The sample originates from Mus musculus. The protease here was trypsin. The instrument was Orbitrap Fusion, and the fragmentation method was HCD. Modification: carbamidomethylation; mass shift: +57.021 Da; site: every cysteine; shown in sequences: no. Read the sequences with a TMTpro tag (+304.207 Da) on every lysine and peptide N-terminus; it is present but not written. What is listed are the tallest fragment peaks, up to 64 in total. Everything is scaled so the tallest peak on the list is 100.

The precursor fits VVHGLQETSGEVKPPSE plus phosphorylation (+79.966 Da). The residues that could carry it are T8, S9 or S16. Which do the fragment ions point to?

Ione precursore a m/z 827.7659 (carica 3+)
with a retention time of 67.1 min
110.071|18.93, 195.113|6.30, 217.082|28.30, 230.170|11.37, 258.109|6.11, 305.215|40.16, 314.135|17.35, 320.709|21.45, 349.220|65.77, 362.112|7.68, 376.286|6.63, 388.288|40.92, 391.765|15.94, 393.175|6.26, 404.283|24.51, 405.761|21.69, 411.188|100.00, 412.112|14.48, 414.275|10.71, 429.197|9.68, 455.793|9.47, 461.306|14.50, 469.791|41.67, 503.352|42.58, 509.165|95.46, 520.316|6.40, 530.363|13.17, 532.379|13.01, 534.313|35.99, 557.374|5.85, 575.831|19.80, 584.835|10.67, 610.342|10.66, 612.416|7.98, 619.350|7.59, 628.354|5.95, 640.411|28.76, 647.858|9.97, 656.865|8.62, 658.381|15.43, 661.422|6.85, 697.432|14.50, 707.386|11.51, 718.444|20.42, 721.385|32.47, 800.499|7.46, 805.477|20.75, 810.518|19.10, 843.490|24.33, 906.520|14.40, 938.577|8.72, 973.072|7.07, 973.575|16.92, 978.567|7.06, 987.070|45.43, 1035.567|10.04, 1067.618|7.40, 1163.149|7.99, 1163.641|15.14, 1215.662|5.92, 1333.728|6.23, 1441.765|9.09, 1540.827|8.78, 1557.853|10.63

A fit to y4 at 509.165, b11^2 at 721.385 and b13^2 at 987.070 is obtained with S16 and not with S9. When tested against y4 at 509.165, b11^2 at 721.385 and b13^2 at 987.070, the placement at S16 holds and the placement at T8 does not. S16 carries the modification: VVHGLQETSGEVKPPS(+79.97)E.

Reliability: 99%
Interpreted peaks:
411.188: y4-H3PO4
509.165: y4
349.220: b4^2
987.070: b13^2
503.352: b2
469.791: b6^2
305.215: intact tag
534.313: b7^2
721.385: b11^2
640.411: b3
217.082: y2-H3PO4
404.283: b1
843.490: y5-H3PO4
405.761: b5^2
320.709: b3^2
718.444: GEVK internal
575.831: b8-H2O^2
810.518: b5
110.071: Imm-H
314.135: y3-H3PO4
697.432: b4
412.112: y3
530.363: KP internal
532.379: VK internal
584.835: b8^2
647.858: b10-H2O^2
1441.765: b11
1540.827: b12
938.577: b6
656.865: b10^2
612.416: a3
362.112: PPS(+79.97) internal
619.350: b9-H2O^2
1067.618: b7
661.422: EVK internal
376.286: a1
195.113: PP internal
258.109: QE internal
628.354: b9^2
1215.662: y9-H3PO4